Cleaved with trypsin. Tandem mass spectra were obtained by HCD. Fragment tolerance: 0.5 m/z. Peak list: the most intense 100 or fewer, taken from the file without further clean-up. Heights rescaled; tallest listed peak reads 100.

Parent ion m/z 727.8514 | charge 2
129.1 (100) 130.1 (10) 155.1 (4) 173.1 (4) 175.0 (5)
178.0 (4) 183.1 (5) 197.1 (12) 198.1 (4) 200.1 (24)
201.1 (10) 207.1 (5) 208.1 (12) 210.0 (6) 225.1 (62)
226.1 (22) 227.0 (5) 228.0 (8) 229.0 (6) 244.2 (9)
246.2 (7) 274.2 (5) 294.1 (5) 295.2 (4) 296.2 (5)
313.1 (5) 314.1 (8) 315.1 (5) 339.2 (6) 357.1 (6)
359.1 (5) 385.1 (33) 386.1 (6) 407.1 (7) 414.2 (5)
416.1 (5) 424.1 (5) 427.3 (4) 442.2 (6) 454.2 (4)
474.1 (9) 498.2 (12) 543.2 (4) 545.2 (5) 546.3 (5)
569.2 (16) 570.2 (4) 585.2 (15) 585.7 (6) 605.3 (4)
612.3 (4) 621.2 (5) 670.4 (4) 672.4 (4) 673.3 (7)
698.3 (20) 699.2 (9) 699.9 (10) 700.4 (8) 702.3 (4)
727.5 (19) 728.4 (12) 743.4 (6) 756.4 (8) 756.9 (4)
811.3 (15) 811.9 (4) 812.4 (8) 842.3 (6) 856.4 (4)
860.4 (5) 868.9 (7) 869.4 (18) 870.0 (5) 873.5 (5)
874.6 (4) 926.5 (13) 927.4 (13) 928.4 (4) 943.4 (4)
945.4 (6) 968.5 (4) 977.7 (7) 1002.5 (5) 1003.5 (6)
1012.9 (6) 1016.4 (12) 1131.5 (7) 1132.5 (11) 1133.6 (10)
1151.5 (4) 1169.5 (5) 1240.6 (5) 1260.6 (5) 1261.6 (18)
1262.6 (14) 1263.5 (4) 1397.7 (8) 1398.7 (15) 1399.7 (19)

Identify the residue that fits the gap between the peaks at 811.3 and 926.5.
The observed gap, 115.2, agrees with the residue mass of aspartate (D), 115.0.

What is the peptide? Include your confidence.
SHC[Carbamidomethyl]IAEIDKDAVP [very strong]

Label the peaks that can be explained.
b2 +SH 225.1; b3 +C[Carbamidomethyl] 385.1; b4 +I 498.2; b5 +A 569.2; b6 +E 698.3; b7 +I 811.3; b8 +D 926.5; b10 +KD 1169.5; b10++ 585.2; b11 +A 1240.6; y8-NH3 869.4; b2-H2O 207.1; b2-NH3 208.1; b10-H2O 1151.5; a3 357.1; a2 or y2-H2O 197.1; b3 isotope 386.1; b5 isotope 570.2; b6 isotope 699.2

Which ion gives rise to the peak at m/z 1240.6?
The peak at m/z 1240.6 is assigned to b11, which represents the first 11 residues (SHCIAEIDKDA), charge 1+.

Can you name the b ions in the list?
b2, b3, b4, b5, b6, b7, b8, b10 and b11.

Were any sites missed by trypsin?
The number of missed sites is 1: after K9.